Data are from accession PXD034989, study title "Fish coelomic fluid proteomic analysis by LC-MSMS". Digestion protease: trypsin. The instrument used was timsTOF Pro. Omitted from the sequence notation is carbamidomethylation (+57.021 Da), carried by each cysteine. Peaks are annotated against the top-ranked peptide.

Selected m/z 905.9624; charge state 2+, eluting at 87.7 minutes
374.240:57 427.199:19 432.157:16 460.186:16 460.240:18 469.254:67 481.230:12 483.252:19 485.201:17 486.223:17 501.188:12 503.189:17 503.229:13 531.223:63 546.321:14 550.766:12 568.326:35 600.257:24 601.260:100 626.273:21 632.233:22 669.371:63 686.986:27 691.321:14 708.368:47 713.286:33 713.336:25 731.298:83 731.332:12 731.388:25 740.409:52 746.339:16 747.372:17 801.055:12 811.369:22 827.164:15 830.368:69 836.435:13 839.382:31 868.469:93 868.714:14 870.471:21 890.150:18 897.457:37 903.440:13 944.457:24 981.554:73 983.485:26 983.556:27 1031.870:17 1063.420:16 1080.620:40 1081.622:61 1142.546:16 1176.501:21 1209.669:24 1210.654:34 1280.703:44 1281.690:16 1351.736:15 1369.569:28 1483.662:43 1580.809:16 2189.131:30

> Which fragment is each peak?
b5 460.186
y3 469.254
a6 503.229
b6 531.223
y4 568.326
y5 669.371
b8-H2O 713.286
b8 731.298
y6 740.409
b9 830.368
y7 868.469
precursor-NH3²⁺ 897.457
y8 981.554
y9 1080.620
b12 1142.546
y10 1209.669
y11 1280.703
y12 1351.736
y15 1580.809

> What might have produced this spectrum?
- MVDGGAAEVIQATVFFR (confidence 0.99)

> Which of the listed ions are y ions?
y3, y4, y5, y6, y7, y8, y9, y10, y11, y12 and y15.

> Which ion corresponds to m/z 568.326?
m/z 568.326, ion y4, the last 4 residues (VFFR), charge 1+.